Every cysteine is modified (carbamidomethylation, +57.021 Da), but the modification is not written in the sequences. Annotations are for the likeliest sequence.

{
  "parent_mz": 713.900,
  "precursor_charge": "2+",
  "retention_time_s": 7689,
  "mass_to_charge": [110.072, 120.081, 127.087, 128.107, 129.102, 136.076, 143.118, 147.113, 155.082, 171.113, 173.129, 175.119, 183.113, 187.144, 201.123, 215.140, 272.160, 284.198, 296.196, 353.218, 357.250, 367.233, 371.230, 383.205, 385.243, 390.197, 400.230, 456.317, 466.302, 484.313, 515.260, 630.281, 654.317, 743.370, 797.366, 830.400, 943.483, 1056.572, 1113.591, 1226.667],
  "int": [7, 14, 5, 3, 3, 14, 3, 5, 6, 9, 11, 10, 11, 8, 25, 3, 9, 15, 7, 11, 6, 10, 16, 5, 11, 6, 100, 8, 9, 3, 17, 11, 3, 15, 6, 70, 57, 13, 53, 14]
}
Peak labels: y1 (175.119), y3 (400.230), y4 (515.260), y5 (630.281), y6 (743.370), y7 (830.400), y8 (943.483), y9 (1056.572), y10 (1113.591), y11 (1226.667), b2 (201.123), b4 (371.230), b5 (484.313), y3-17 (383.205), b2-18 (183.113), b3-18 (296.196), b4-18 (353.218), b5-18 (466.302), a2 (173.129), a5 (456.317), int IG-28 (143.118), int IG (171.113), int TI-28 (187.144), int TI (215.140), int TIG (272.160), int IGL (284.198), int TIGL (385.243)
Interpretation: VTIGLLSLDDPQR
Conf.: confident, 99%
Formula: C62H107N17O21
Calculated mass: 1425.7827 Da
Intensity explained: 86%
Cleavages seen: 10 of 12
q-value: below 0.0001
Source protein: Inter alpha-trypsin inhibitor, heavy chain 4 (Itih4, A6X935)
Position in protein: 855-867
Protein's organism: Mus musculus

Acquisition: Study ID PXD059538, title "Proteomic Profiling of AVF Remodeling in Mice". The sample analysed here came from Mus musculus. Experimental condition: material: inferior vena cava tissue; time: postoperative day 7. Digestion: trypsin. MS instrument: Q Exactive HF.